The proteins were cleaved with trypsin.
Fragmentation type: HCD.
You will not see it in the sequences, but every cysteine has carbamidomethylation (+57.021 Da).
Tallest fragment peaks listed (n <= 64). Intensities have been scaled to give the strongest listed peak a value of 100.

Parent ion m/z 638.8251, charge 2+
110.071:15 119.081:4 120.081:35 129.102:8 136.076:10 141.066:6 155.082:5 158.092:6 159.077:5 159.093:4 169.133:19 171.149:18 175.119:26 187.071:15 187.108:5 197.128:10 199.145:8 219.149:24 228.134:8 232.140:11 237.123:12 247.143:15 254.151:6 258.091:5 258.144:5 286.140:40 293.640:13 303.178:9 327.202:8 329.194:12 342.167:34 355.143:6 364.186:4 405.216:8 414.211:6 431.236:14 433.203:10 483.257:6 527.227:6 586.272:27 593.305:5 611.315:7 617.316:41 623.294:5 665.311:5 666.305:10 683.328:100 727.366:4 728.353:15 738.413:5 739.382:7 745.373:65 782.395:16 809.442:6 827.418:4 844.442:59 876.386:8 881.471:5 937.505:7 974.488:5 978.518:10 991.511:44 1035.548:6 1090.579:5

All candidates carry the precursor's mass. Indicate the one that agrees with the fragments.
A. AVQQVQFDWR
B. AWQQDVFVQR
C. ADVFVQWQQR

C, sequence ADVFVQWQQR. Tally of matched b and y ions: 2 for A, 3 for B and 11 for C.

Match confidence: 99%
Annotation:
m/z 175.119: y1 +R
m/z 303.178: y2 +Q
m/z 431.236: y3 +Q
m/z 617.316: y4 +W
m/z 745.373: y5 +Q
m/z 844.442: y6 +V
m/z 991.511: y7 +F
m/z 1090.579: y8 +V
m/z 187.071: b2 +AD
m/z 286.140: b3 +V
m/z 433.203: b4 +F
m/z 158.092: y1-17
m/z 414.211: y3-17
m/z 728.353: y5-17
m/z 827.418: y6-17
m/z 159.077: a2
m/z 258.144: a3
m/z 405.216: a4
m/z 219.149: VF-28 internal
m/z 228.134: VQ internal
m/z 247.143: VF internal
m/z 120.081: imm F
m/z 159.093: imm W